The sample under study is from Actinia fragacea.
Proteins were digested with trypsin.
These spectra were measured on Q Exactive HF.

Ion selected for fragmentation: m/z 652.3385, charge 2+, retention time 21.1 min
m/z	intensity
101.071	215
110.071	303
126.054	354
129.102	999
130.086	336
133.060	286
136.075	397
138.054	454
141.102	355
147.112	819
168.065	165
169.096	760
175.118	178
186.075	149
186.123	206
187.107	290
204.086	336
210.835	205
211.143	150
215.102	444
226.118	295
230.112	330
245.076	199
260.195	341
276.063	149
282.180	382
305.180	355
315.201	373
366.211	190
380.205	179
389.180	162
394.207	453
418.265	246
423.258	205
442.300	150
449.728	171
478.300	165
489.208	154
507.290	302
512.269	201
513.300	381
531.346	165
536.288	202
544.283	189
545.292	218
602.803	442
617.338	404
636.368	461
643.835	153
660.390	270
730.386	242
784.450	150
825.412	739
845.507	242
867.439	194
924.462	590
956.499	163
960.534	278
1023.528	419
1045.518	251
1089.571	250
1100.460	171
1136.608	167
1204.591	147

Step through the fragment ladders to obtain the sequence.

Since the precursor at m/z 652.3385 has charge 2+, its neutral mass is 1302.662 Da.

Stepping through the y ions from the C-terminus, beginning from water plus a proton (19.018):
y1 147.112: +128.094 = K
y3 305.180: +158.068 = a gap that fits A + S, or G + T (order open)
y4 418.265: +113.085 = L/I
y5 531.346: +113.081 = L/I
y6 660.390: +129.044 = E
y8 845.507: +185.117 = a gap that fits G + K (order open)
y9 960.534: +115.027 = D
y10 1089.571: +129.037 = E
y11 1204.591: +115.020 = D
From the last y ion up to MH+: 99.08 = V

Combined: VDED[185.117]ELL[158.068]K. These steps give only the mass of each gap. L = Leu or Ile.

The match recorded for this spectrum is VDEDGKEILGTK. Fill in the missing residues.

GK weighs 185.116, for the gap of 185.117.
GT weighs 158.069, for the gap of 158.068.
Calculated mass 1302.667 Da; observed 1302.662 Da.

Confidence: confident
Ions assigned: 129.10 y1-H2O | 130.09 y1-NH3 | 147.11 y1 | 187.11 a2 | 215.10 b2 | 305.18 y3 | 418.27 y4 | 423.26 y8²⁺ | 531.35 y5 | 536.29 y10-H2O²⁺ | 545.29 y10²⁺ | 602.80 y11²⁺ | 660.39 y6 | 845.51 y8 | 960.53 y9 | 1089.57 y10 | 1204.59 y11